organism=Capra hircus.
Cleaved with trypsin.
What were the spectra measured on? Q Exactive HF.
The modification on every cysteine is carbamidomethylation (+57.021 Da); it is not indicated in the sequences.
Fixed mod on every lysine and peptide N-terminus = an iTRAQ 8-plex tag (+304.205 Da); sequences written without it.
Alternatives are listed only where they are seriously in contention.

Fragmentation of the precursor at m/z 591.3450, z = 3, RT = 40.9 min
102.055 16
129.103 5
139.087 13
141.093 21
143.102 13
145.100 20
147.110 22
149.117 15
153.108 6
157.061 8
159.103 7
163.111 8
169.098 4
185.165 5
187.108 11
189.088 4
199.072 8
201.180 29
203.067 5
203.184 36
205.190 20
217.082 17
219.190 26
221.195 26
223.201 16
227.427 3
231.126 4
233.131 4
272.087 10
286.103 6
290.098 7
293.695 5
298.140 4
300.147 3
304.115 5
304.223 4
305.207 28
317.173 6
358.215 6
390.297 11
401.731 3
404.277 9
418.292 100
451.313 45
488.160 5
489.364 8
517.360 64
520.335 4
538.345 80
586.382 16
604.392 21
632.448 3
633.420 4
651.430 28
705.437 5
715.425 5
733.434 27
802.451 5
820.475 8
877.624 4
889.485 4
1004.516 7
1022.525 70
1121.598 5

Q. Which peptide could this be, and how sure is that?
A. LVSESSDVLSK
Assignment confidence: 99%

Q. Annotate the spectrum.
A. imm(E) = 102.055; int VS-H2O = 169.098; int VS = 187.108; int SE-H2O = 199.072; int SD = 203.067; int SE = 217.082; int SSD-H2O = 272.087; int SSD = 290.098; a1 = 390.297; b1 = 418.292; y1 = 451.313; a2 = 489.364; b2 = 517.360; y2-H2O = 520.335; y2 = 538.345; b3-H2O = 586.382; b3 = 604.392; y3-H2O = 633.420; y3 = 651.430; a4 = 705.437; b4-H2O = 715.425; b4 = 733.434; b5-H2O = 802.451; b5 = 820.475; b6-H2O = 889.485; b7-H2O = 1004.516; b7 = 1022.525; b8 = 1121.598